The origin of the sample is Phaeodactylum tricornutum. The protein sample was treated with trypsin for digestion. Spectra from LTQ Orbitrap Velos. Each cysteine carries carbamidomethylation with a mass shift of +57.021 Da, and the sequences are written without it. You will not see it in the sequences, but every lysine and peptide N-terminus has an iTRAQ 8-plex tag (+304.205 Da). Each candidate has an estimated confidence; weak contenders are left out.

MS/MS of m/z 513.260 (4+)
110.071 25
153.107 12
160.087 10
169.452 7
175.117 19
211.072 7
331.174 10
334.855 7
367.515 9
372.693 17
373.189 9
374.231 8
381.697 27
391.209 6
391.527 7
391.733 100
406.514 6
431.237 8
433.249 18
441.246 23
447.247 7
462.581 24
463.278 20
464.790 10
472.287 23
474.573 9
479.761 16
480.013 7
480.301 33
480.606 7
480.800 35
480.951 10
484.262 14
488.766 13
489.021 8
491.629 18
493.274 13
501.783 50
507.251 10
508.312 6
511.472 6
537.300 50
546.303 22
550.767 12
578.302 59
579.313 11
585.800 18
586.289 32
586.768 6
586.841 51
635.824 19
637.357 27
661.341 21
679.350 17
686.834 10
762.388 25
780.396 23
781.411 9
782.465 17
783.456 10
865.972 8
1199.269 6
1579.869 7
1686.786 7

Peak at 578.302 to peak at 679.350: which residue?
Subtraction gives 101.048, which matches the residue mass of threonine (T) (101.048).

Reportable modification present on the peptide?
Yes. Modification(s): phosphorylation on T9.

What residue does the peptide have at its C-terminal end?
R = arginine.

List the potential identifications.
  SADTTVAHT[Phospho]PGRPSLR 0.90

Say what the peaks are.
391.733 = y7++, 578.302 = b3, 586.841 = y11-H3PO4++, 537.300 = y10-H3PO4++, 501.783 = y9-H3PO4++, 586.289 = y10++, 637.357 = y12-H3PO4++, 762.388 = b5-H2O, 110.071 = imm H, 472.287 = y4, 780.396 = b5, 661.341 = b4-H2O, 463.278 = b2, 175.117 = y1, 635.824 = y11++, 433.249 = y8-H3PO4++, 585.800 = b9-H3PO4++, 679.350 = b4, 782.465 = y7, 488.766 = p-H3PO4++++, 550.767 = y9++, 367.515 = y9+++, 489.021 = p-H3PO4++++ isotope

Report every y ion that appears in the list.
y1, y4, y7, y9, y10 and y11.